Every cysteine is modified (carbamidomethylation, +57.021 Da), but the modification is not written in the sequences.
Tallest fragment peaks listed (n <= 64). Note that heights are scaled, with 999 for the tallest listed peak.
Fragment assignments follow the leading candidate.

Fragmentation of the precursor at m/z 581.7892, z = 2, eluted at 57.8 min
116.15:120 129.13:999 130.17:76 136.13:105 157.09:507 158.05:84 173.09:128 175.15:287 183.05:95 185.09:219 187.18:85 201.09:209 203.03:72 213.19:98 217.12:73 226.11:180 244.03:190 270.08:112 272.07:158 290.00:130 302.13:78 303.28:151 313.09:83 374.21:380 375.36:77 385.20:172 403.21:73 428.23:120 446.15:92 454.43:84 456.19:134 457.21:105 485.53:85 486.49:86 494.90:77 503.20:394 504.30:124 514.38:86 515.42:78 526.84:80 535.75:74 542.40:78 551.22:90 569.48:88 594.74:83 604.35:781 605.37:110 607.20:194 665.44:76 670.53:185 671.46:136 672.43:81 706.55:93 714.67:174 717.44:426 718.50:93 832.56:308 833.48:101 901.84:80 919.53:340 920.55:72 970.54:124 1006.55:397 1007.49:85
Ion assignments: [(175.15, "y(1)"), (374.21, "y(3)"), (503.20, "y(4)"), (604.35, "y(5)"), (717.44, "y(6)"), (832.56, "y(7)"), (919.53, "y(8)"), (1006.55, "y(9)"), (157.09, "b(1)"), (244.03, "b(2)"), (446.15, "b(4)"), (226.11, "b(2)-H2O"), (428.23, "b(4)-H2O"), (970.54, "b(9)-H2O"), (129.13, "a(1)"), (303.28, "y(2) or a(3)"), (375.36, "y(3) isotope"), (504.30, "y(4) isotope"), (605.37, "y(5) isotope"), (718.50, "y(6) isotope"), (833.48, "y(7) isotope"), (920.55, "y(8) isotope"), (1007.49, "y(9) isotope")]
Proposed sequence: [Carbamyl]-LSSDLTEAQR (0.90)
Modified residues: carbamylation on the N-terminus | Formula: C46H79N15O20 | Precursor mass error: +1.1 ppm | Explained intensity: 59% | Cleavages seen: 8 of 9 | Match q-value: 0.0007 | Taxon: Methylorubrum extorquens | Observed mass: 1161.564 Da

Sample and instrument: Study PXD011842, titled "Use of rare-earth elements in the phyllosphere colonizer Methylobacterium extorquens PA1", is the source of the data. The sample derives from Methylorubrum extorquens PA1. Cells lysed in 8 M urea by sonication, reduced with TCEP, alkylated with iodoacetamide, trypsin-digested, C18-desalted; nanoLC on a 50 cm EASY-Spray C18 column, Orbitrap Fusion DDA top-speed with HCD and ion-trap MS2. Proteins were digested with trypsin. Fragmentation by HCD; spectra measured on Orbitrap Fusion. Fragment tolerance: 0.5 m/z.